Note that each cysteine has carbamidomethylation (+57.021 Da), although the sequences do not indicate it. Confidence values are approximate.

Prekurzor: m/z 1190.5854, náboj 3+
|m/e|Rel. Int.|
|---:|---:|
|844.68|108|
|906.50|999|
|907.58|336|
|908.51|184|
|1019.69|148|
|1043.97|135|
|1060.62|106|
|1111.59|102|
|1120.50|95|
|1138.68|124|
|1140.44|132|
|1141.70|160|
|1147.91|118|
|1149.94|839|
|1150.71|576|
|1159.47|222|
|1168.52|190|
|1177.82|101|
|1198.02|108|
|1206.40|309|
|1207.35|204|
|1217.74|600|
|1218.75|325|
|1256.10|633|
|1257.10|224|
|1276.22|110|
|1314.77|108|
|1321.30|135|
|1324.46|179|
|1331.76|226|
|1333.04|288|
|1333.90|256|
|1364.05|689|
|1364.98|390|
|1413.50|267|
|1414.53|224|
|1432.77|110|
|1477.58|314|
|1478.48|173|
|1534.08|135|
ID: LSTSDIQVSEVLPDGNIVTFTNPTLPSAAGTCSR plus a sodium ion in place of a proton (+21.982 Da), site not determined [low]
Precursor neutral mass: 3568.734 Da
Annotated peaks:
y9 906.50
y22^2 1149.94
y26^2 1364.05
y24^2 1256.10
y12 1217.74
y9+i 907.58
y12+i 1218.75
y28^2 1477.58
y23^2 1206.40
b25^2 1333.04
y27^2 1413.50
y13 1331.76
b11-18 1141.70
y10 1019.69
y29^2 1534.08
b24^2 1276.22
y14 1432.77
b8 844.68
b10 1060.62
y11 or b21^2 1120.50

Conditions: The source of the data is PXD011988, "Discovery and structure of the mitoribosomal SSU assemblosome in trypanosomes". Derived from Trypanosoma brucei brucei TREU927. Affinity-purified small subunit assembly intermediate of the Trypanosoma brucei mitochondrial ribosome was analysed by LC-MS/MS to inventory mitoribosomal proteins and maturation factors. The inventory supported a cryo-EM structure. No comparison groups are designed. Sample details: strain: TREU927; material: affinity-purified mitoribosomal small subunit assembly intermediate. The digesting enzyme was trypsin. The spectra were recorded on LTQ Orbitrap Elite. Fragment masses are of low resolution, good to about 0.5 m/z.